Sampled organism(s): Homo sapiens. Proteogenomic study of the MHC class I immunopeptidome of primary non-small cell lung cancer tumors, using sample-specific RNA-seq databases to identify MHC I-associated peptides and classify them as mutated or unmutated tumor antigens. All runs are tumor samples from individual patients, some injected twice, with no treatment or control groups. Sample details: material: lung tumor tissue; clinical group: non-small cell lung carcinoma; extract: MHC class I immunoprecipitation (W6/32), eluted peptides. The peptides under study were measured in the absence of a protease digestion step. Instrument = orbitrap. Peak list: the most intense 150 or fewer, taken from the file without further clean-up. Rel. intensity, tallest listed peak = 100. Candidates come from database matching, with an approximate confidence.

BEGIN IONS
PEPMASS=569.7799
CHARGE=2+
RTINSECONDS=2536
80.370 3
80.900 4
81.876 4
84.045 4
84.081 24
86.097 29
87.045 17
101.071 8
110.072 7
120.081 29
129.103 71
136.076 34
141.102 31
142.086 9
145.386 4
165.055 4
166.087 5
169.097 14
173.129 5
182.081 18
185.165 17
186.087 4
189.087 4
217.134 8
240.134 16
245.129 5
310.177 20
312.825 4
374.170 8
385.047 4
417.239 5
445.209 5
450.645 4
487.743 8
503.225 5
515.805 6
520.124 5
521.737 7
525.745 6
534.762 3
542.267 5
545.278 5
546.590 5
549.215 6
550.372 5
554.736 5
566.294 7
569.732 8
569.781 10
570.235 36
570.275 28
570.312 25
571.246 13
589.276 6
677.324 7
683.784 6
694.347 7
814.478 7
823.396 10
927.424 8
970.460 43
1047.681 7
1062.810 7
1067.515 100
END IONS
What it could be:
#1 APFEQAGQKY (99%)
PTMs: none | Precursor neutral mass: 1137.545 Da | Order not fixed by the main ion series: A6-Q8
Peak assignments: y1 = 182.081, y2 = 310.177, y5 = 566.294, y6 = 694.347, y7 = 823.396, y8 = 970.460, y9 = 1067.515, b2 = 169.097, b4 = 445.209, y6-NH3 = 677.324, y9-NH3²⁺ = 525.745, a2 = 141.102, prec²⁺ = 569.781, int(GQ) = 186.087, int(PF-CO) = 217.134, int(PF) = 245.129, int(PFE) = 374.170, imm E-H2O = 84.045, imm K-NH3 = 84.081, imm Q = 101.071, imm F = 120.081, imm Y = 136.076